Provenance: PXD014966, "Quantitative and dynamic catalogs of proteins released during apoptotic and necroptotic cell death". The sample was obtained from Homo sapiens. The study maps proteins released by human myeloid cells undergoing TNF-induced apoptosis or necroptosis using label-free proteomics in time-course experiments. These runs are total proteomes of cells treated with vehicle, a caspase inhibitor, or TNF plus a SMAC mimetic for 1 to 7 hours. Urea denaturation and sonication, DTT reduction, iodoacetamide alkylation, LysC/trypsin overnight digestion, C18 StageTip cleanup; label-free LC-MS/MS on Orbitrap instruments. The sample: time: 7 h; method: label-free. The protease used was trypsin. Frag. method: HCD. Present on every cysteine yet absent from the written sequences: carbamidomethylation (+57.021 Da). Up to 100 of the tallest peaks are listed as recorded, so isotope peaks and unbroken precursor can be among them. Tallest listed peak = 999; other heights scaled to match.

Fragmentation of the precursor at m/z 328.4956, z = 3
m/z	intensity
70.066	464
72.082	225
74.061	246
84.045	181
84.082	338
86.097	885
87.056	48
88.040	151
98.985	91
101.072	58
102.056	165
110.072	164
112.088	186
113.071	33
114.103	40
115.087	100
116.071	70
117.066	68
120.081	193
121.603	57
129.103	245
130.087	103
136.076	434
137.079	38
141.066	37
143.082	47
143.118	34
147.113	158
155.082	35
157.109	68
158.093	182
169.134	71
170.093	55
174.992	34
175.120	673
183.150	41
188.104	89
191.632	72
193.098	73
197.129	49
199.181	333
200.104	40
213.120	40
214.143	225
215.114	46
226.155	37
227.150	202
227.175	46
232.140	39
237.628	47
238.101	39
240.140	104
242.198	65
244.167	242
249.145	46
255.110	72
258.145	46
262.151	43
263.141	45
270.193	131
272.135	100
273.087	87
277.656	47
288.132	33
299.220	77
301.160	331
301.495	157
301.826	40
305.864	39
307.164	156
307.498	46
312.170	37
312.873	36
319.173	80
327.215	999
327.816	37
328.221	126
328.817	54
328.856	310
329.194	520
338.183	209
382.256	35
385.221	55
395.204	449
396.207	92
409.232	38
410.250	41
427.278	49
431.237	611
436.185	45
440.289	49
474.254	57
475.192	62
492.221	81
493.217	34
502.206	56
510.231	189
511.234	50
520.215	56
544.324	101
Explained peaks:
86.097  imm(L/I)
88.040  imm(D)
112.088  imm(R-NH3)
136.076  imm(Y)
137.079  imm(Y) 13C
157.109  y1-H2O
158.093  y1-NH3
175.120  y1
237.628  b4++
242.198  a2
270.193  b2
299.220  a3
307.164  prec-CH4SO+++
307.498  prec-CH4SO+++ 13C
338.183  y2
395.204  y3
396.207  y3 13C
410.250  b4-CH4SO
474.254  b4
492.221  y4-H2O
510.231  y4
511.234  y4 13C
Candidate peptides:
  RLGM[Oxidation]DGYR 99%
Molecular formula: C40H66N14O13S; Monoisotopic mass: 982.4654 Da; Matched intensity: 31%; Bond coverage: 5 of 7; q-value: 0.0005; Neutral mass: 982.465 Da; Order taken from the database: R1-L2, G3-M4